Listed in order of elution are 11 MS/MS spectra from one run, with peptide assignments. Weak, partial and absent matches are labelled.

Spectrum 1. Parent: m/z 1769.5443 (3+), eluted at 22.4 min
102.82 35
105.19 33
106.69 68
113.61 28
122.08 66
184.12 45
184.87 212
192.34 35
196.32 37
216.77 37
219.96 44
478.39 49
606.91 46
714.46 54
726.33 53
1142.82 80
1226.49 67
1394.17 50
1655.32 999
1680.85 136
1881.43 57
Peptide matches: unidentified

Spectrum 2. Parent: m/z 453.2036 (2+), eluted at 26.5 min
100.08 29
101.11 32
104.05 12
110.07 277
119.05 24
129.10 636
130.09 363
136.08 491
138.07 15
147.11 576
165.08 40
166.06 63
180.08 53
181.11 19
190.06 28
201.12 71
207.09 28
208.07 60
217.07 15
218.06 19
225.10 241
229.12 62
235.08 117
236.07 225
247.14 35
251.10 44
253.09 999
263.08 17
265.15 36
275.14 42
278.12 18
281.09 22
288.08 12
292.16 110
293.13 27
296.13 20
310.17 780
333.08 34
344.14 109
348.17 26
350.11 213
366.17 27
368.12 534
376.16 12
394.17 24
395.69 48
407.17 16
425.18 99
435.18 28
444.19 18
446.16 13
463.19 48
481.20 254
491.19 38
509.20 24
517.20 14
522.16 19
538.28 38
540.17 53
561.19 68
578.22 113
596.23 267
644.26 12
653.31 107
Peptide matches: unidentified

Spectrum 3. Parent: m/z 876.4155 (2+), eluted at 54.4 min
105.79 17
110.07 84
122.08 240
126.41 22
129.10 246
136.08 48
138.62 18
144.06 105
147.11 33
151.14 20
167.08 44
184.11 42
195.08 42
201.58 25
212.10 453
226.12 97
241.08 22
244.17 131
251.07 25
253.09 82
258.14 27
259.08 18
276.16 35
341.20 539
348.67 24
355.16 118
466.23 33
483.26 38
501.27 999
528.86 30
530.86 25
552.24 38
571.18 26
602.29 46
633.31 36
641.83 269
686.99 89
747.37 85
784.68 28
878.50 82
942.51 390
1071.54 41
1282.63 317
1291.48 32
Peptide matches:
1) EEPNPNEPTQFQPPK (high, 85%)
Molecular formula: C77H114N20O27; Bond coverage: 6 of 14
Labelled peaks: 129.10 -> y1-H2O, 147.11 -> y1, 241.08 -> b2-H2O, 244.17 -> y2, 552.24 -> PNPNE internal, 602.29 -> PTQFQ internal, 633.31 -> y11-NH3²⁺, 641.83 -> y11²⁺, 747.37 -> y13²⁺, 942.51 -> y8, 1071.54 -> y9, 1282.63 -> y11

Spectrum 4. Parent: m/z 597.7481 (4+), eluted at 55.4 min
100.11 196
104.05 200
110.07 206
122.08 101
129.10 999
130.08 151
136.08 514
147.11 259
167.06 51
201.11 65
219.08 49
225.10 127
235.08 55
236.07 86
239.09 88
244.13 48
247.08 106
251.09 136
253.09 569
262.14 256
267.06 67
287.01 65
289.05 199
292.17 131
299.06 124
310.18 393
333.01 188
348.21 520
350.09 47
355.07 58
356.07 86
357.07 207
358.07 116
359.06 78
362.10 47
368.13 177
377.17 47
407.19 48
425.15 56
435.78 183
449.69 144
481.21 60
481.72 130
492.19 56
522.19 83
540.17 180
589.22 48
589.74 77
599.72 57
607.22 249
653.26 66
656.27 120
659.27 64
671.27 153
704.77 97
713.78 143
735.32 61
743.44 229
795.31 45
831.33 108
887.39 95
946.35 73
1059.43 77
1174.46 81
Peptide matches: none found

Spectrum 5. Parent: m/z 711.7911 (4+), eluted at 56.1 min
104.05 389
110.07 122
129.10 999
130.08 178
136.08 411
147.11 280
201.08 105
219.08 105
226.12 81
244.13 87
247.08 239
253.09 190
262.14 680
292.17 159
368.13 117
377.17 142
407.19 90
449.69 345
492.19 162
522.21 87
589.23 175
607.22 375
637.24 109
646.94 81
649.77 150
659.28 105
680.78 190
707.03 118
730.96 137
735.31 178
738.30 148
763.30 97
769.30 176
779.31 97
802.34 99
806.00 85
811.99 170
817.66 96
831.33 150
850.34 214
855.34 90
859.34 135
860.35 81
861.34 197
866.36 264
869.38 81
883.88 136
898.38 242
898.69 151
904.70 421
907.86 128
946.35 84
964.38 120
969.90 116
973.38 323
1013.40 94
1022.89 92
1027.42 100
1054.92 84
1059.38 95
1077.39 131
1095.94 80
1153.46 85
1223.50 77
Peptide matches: not identified

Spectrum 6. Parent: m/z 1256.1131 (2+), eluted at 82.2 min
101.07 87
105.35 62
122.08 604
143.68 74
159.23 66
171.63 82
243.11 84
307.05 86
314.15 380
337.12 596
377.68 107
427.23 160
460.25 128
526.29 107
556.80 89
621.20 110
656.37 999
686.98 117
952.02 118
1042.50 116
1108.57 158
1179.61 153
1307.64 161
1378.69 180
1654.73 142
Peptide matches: no reliable match

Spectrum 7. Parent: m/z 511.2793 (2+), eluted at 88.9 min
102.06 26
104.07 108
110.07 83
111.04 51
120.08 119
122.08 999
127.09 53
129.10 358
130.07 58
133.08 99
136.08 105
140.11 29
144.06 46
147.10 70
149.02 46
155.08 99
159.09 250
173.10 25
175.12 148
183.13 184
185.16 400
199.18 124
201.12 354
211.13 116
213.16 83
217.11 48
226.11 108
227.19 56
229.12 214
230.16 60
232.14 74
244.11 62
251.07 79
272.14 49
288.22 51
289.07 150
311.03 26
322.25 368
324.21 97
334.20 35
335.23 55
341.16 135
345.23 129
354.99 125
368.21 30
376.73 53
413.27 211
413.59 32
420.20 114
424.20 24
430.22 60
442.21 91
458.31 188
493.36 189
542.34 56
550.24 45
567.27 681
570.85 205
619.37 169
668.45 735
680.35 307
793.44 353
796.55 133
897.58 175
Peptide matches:
1) EVLIFMNR (high, 85%)
Molecular formula: C46H76N12O12S; Bond coverage: 5 of 7; Taxon: Paramecium tetraurelia
Labelled peaks: 102.06 -> a1, 120.08 -> immonium F, 175.12 -> y1, 201.12 -> a2, 229.12 -> b2, 272.14 -> y2-NH3, 420.20 -> y3, 550.24 -> y4-NH3, 567.27 -> y4, 680.35 -> y5, 793.44 -> y6

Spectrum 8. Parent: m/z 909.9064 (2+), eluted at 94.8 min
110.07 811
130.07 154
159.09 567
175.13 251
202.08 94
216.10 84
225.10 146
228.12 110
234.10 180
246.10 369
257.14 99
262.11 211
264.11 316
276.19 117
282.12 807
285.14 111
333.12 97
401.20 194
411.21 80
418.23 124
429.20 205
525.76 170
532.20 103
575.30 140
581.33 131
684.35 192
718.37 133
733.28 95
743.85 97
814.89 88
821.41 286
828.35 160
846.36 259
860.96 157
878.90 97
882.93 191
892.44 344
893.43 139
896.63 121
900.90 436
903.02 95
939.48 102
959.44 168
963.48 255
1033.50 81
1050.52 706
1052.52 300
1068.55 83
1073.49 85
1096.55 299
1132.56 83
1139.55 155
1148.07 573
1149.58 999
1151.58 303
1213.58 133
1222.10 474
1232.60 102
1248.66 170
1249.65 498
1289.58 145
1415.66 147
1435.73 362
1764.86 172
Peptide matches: unidentified

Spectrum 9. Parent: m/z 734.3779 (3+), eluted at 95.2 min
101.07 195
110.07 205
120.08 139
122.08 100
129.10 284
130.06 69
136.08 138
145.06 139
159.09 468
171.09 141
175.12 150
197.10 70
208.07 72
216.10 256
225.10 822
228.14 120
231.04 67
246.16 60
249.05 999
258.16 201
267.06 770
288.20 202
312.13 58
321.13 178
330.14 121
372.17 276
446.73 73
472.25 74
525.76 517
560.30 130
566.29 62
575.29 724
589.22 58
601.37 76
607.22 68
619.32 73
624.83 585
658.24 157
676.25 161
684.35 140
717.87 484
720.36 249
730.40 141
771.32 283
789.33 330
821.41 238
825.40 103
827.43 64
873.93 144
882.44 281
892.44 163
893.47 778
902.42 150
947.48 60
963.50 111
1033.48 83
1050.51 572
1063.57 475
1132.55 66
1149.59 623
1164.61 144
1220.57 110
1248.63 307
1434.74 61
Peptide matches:
1) KNDLEVQLNEANLTFPEAR (high, 85%)
Molecular formula: C95H153N27O33; Bond coverage: 7 of 18; Taxon: Paramecium tetraurelia
Labelled peaks: 101.07 -> immonium Q, 120.08 -> immonium F, 175.12 -> y1, 246.16 -> y2, 472.25 -> y4, 619.32 -> y5, 720.36 -> y6, 827.43 -> b7, 947.48 -> y8

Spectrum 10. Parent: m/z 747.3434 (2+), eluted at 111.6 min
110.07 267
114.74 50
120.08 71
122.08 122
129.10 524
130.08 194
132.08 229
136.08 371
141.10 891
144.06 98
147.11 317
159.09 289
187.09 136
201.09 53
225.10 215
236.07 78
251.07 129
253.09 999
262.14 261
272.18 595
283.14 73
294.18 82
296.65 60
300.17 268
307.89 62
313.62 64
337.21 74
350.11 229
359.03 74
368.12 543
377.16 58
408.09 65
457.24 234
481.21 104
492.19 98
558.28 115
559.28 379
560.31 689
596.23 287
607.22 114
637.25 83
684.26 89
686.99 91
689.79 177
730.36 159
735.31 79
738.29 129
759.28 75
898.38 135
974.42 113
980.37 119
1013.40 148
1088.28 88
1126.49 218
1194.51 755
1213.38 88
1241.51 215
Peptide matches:
1) LWGYDEGICYFK (high, 85%)
Molecular formula: C72H96N14O19S; Bond coverage: 6 of 11
Labelled peaks: 120.08 -> immonium F, 129.10 -> y1-H2O, 136.08 -> immonium Y, 147.11 -> y1, 159.09 -> immonium W, 272.18 -> a2, 294.18 -> y2, 300.17 -> b2, 457.24 -> y3, 730.36 -> y6, 974.42 -> y8, 1194.51 -> y10

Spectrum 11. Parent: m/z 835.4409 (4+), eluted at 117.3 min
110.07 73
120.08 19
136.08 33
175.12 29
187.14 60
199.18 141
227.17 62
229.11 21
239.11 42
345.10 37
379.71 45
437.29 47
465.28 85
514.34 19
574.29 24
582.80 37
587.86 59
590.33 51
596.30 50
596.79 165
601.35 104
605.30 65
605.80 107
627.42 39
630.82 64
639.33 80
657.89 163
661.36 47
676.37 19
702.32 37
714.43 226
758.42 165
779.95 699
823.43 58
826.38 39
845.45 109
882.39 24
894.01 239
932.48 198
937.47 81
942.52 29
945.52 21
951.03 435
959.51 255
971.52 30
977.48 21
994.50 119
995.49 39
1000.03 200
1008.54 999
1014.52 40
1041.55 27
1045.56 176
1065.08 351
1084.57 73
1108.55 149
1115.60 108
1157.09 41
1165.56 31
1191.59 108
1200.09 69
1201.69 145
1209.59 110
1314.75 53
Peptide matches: no reliable match

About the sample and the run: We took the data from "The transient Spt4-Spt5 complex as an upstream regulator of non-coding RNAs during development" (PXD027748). Sampled organism(s): Paramecium tetraurelia. Recorded for this sample: material: whole-cell extract; time: beginning of sexual cycle (meiosis); medium: WGP medium, then starved; extract: anti-FLAG immunoprecipitate. The protease here was trypsin. Run on Q Exactive.